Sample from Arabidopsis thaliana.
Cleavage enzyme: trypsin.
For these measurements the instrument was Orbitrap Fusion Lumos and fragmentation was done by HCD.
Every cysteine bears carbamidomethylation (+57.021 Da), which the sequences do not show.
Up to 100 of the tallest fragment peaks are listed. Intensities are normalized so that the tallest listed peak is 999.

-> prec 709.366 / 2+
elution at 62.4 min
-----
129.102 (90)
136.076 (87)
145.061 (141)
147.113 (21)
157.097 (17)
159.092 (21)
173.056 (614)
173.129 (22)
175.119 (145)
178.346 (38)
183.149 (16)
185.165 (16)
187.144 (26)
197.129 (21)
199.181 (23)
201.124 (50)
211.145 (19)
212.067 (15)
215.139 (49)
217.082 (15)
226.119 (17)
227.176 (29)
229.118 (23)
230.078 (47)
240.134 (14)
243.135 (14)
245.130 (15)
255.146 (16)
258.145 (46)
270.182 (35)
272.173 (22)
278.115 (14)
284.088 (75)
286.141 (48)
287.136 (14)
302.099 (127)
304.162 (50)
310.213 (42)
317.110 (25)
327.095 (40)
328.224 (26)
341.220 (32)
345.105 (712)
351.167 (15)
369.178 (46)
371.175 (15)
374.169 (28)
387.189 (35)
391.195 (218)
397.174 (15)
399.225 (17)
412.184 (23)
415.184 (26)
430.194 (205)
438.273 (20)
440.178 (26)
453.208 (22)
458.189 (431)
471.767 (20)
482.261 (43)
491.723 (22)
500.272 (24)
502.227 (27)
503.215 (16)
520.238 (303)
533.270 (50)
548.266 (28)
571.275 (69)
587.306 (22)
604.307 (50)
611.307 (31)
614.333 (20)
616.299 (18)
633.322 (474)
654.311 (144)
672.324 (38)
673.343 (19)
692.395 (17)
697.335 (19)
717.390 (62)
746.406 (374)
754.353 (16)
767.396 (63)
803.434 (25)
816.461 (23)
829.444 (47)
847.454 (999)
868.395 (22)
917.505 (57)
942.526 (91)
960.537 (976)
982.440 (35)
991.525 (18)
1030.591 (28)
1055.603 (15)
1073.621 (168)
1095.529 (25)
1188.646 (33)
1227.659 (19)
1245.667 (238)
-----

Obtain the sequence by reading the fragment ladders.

The precursor, m/z 709.366 with charge state 2+, has neutral mass 1416.717 Da.

y-ion ladder, read starting at the C-terminus, from H2O plus a proton (19.018):
y1 175.119: +156.101 = R
y2 304.162: +129.043 = E
y3 391.195: +87.033 = S
y4 520.238: +129.043 = E
y5 633.322: +113.084 = L/I
y6 746.406: +113.084 = L/I
y7 847.454: +101.048 = T
y8 960.537: +113.083 = L/I
y9 1073.621: +113.084 = L/I
y10 1188.646: +115.025 = D
y11 1245.667: +57.021 = G
MH+ - last y ion: 172.06 = tentatively D + G, order unknown

Beginning at a proton (1.007), read the b ions from the N-terminus:
b? 173.056: +172.049 = tentatively D + G, order unknown
b? 230.078: +57.022 = G
b? 345.105: +115.027 = D
b? 458.189: +113.084 = L/I
b? 571.275: +113.086 = L/I
b? 672.324: +101.049 = T

Combined: [gap 172.049]GDLLTLLESER. These steps give only the mass of each gap. Read L as L or I.

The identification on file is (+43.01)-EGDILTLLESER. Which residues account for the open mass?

172.049 Da is (+43.01)-E, whose residues add up to 172.048.
Whole peptide: calculated 1416.710 Da, measured 1416.717.

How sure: probable, 90%
What each peak is: {"a1": 145.061, "b1": 173.056, "y1": 175.119, "int. LT-28": 187.144, "int. LT-18": 197.129, "int. IL-28": 199.181, "int. DI-28": 201.124, "b2-18": 212.067, "int. LT": 215.139, "int. ES": 217.082, "int. IL": 227.176, "int. DI": 229.118, "b2": 230.078, "int. LE": 243.135, "int. GDI": 286.141, "y2-17": 287.136, "y2": 304.162, "int. ILT-18": 310.213, "a3": 317.110, "b3-18": 327.095, "int. ILT": 328.224, "b3": 345.105, "y3-17": 374.169, "y3": 391.195, "int. GDIL": 399.225, "a4": 430.194, "b4-18": 440.178, "b4": 458.189, "y8-18(2+)": 471.767, "y4-18": 502.227, "y4-17": 503.215, "y4": 520.238, "b5": 571.275, "y11-18(2+)": 614.333, "y5-17": 616.299, "y5": 633.322, "b6-18": 654.311, "b6": 672.324, "y6": 746.406, "b7-18": 767.396, "y7-18": 829.444, "y7": 847.454, "y8-18": 942.526, "y8": 960.537, "y9-18": 1055.603, "y9": 1073.621, "y10": 1188.646, "y11-18": 1227.659, "y11": 1245.667}